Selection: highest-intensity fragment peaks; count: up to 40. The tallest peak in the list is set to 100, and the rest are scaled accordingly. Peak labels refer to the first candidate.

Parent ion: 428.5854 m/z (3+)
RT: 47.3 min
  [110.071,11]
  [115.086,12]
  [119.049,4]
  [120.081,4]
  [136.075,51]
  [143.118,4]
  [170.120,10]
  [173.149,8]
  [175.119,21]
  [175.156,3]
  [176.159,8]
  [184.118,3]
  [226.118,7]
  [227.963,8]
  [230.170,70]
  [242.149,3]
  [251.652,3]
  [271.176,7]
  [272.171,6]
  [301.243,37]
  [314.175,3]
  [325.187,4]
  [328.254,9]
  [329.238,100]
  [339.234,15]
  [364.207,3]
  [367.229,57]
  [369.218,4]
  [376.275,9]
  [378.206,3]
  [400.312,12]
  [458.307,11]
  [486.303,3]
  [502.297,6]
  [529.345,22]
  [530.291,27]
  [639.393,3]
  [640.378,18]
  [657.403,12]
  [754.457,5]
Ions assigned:
ion	m/z
y1	175.119
y4	458.307
y5	529.345
y6	657.403
y7	754.457
b1	367.229
b1++	184.118
b2	530.291
b3++	314.175
b4++	378.206
y2-NH3	271.176
y6-NH3	640.378
y7-NH3++	369.218
a1	339.234
a2	502.297
internal-PQ	226.118
internal-AGL	242.149
imm. H	110.071
imm. Y	136.075
tag ion	230.170
Suggested sequence: [+229.1629]-HYPQAGLIR, secure, 99%
PTMs: a TMT 6/10/11-plex tag on the N-terminus
Molecular formula: C56[13C]4H95N16[15N]O14
Calculated monoisotopic mass: 1282.7349 Da
Matched intensity: 59%
Bond coverage: 6 of 8
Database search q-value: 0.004
Observed mass: 1282.734 Da
Order not shown by the fragments: G6-I8

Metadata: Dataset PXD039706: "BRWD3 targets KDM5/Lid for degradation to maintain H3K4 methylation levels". The origin of the sample is Drosophila melanogaster. Digestion of the proteins employed trypsin. The instrument was Orbitrap Fusion, and the fragmentation method was HCD.